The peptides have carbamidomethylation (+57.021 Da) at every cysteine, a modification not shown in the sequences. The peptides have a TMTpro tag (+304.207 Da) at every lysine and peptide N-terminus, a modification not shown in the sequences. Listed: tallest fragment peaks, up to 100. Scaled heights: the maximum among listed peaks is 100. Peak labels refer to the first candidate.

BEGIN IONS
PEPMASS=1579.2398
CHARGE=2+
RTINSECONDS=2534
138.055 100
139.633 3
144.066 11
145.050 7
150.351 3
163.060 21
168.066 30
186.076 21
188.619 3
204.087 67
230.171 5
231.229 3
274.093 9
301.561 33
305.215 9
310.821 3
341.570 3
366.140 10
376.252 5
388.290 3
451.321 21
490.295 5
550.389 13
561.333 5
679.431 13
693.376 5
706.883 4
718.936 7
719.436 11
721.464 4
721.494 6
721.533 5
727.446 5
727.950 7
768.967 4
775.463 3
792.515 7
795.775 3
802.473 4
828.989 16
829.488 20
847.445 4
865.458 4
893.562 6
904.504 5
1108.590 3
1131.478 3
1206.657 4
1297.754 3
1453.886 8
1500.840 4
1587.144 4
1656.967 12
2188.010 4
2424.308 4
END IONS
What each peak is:
138.055 ox HexNAc fragment
144.066 ox HexNAc fragment
168.066 ox HexNAc-2H2O
186.076 ox HexNAc-H2O
204.087 ox HexNAc
305.215 cleaved tag
366.140 ox HexHexNAc
376.252 b1
451.321 y1
490.295 b2
550.389 y2
561.333 b3
679.431 y3
727.446 Y0^2
727.950 Y0^2 isotope
775.463 b5
792.515 y4
828.989 Y1^2
829.488 Y1^2 isotope
893.562 y5
904.504 b6
1453.886 Y0
1656.967 Y1
Candidate: AN[+1702.5813]ATIEVK isolated at M+1
P(correct): 0.90
PTMs: an N-glycan of composition HexNAc2Hex8 on N2 | Chemical formula: C116[13C]14H220N14[15N]4O69 | Protein match: Neuroplastin (Nptn, P97300) | Species: Mus musculus | Stretches of unproven order: none

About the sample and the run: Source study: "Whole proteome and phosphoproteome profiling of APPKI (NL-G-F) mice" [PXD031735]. The sample material stems from Mus musculus. Sample details: material: brain. Digestion of the proteins employed trypsin. Spectra were acquired by HCD fragmentation; the instrument was Q Exactive HF.